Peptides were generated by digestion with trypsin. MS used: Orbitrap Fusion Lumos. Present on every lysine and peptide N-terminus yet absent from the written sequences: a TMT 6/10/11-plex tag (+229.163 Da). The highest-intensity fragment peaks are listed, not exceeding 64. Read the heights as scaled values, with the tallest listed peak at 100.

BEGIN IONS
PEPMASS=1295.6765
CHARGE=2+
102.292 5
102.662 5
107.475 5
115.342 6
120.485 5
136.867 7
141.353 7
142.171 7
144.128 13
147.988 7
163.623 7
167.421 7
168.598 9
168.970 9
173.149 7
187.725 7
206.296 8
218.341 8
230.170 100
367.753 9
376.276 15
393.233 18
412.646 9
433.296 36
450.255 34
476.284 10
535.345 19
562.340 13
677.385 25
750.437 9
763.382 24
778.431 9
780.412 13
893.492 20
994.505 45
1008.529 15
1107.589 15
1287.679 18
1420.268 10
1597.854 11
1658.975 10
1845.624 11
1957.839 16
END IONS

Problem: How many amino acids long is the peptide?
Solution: The peptide is 18 residues long.

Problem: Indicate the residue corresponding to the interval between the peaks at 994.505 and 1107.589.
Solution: The residue matching the gap of 113.084 is leucine or isoleucine (L/I), residue mass 113.084.

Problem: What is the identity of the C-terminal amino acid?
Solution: K, that is, lysine.

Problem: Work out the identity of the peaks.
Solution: y(1) 376.276, y(2) 433.296, y(3) 562.340, y(4) 780.412, y(5) 893.492, y(6) 1008.529, b(1) 393.233, b(2) 450.255, b(4) 677.385, b(5) 778.431, b(7) 994.505, b(8) 1107.589, y(4)-NH3 763.382, a(3) 535.345, a(5) 750.437, cleaved tag 230.170

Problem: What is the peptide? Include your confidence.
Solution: YGINTTDIFQTVDLW(+31.99)EGK
Confidence: very likely
Runners-up: none found

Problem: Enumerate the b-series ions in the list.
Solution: b1, b2, b4, b5, b7 and b8.